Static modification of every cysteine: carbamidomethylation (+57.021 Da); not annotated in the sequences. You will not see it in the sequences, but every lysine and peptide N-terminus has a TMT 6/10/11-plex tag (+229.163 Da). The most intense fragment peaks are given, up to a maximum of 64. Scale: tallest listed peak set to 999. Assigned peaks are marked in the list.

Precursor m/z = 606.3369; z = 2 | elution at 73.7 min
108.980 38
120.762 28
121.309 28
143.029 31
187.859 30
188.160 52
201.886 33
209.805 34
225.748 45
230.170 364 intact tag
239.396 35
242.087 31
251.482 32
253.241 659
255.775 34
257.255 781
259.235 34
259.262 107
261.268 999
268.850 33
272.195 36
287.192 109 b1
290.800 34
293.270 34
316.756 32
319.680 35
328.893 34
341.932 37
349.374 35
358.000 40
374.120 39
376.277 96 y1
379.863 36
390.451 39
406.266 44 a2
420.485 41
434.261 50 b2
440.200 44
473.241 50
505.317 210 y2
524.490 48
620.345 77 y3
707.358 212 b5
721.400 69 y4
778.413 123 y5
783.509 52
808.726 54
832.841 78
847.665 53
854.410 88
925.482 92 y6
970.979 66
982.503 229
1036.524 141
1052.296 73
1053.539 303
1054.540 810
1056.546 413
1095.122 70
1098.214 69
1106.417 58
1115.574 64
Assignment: GFGTDEK 90%
PTMs: only the fixed ones
Molecular formula: C48[13C]8H88N10[15N]2O17
Monoisotopic mass: 1210.6599 Da
Mass error: -0.6 ppm
Intensity explained: 19%
Backbone bonds with an ion: 6 of 6
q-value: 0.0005
Observed mass: 1210.659 Da

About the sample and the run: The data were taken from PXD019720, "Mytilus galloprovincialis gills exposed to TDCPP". Species sampled: Mytilus galloprovincialis. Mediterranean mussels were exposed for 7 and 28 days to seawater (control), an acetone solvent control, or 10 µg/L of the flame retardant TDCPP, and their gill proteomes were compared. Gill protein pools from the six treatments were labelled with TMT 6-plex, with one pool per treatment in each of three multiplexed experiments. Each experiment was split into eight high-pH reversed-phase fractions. Conditions of this sample: run type: fraction series; material: gills; mixed conditions: control, solvent control (acetone) and TDCPP 10 µg/L at 7 and 28 days; extract: high pH reversed-phase peptide fraction; fraction: fraction 3. Digestion: trypsin. Data acquired on LTQ Orbitrap Elite.